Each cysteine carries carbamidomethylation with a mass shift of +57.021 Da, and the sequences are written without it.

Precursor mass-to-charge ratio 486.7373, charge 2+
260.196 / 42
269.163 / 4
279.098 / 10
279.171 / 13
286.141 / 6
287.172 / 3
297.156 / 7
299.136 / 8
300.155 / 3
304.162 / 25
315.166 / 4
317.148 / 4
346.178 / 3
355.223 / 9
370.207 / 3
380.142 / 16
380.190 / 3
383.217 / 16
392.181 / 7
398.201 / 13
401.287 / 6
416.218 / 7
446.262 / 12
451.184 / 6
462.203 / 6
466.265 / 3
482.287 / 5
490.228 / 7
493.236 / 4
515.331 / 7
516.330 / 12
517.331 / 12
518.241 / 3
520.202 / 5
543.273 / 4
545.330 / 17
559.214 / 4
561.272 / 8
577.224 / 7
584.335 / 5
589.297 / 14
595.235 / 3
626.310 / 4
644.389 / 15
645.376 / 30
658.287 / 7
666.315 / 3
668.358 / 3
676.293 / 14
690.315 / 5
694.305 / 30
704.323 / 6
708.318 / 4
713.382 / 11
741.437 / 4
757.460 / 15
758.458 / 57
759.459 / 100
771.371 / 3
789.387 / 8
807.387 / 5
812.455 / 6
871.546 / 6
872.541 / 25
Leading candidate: VGSATYDLF - fairly confident, 95%
PTMs: none
Matched intensity: 15%
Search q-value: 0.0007
From protein: Aconitate hydratase (acnA, Q1DCK3)
Location: 13-21
Peptide ends: one end was not made by the enzyme
Order not shown by the fragments: V1-A4, Y6-D7
Ions assigned:
260.196 / 42 ?
269.163 / 4 ?
279.098 / 10 ?
279.171 / 13 y2
286.141 / 6 ?
287.172 / 3 a4
297.156 / 7 b4-H2O
299.136 / 8 ?
300.155 / 3 ?
304.162 / 25 ?
315.166 / 4 b4
317.148 / 4 ?
346.178 / 3 ?
355.223 / 9 ?
370.207 / 3 ?
380.142 / 16 ?
380.190 / 3 ?
383.217 / 16 ?
392.181 / 7 ?
398.201 / 13 b5-H2O
401.287 / 6 ?
416.218 / 7 b5
446.262 / 12 ?
451.184 / 6 ?
462.203 / 6 ?
466.265 / 3 ?
482.287 / 5 ?
490.228 / 7 ?
493.236 / 4 ?
515.331 / 7 ?
516.330 / 12 ?
517.331 / 12 ?
518.241 / 3 ?
520.202 / 5 ?
543.273 / 4 ?
545.330 / 17 ?
559.214 / 4 ?
561.272 / 8 b6-H2O
577.224 / 7 ?
584.335 / 5 ?
589.297 / 14 ?
595.235 / 3 ?
626.310 / 4 ?
644.389 / 15 ?
645.376 / 30 ?
658.287 / 7 ?
666.315 / 3 ?
668.358 / 3 ?
676.293 / 14 b7-H2O
690.315 / 5 ?
694.305 / 30 b7
704.323 / 6 ?
708.318 / 4 ?
713.382 / 11 ?
741.437 / 4 ?
757.460 / 15 ?
758.458 / 57 ?
759.459 / 100 ?
771.371 / 3 ?
789.387 / 8 b8-H2O
807.387 / 5 b8
812.455 / 6 ?
871.546 / 6 ?
872.541 / 25 ?

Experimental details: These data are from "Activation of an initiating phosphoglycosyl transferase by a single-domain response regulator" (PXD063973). Derived from Myxococcus xanthus DK 1622. Conditions of this sample: strain: DK1622 background; material: cells. Proteolysis was carried out with trypsin. Spectra were recorded on Orbitrap Exploris 480 using HCD fragmentation.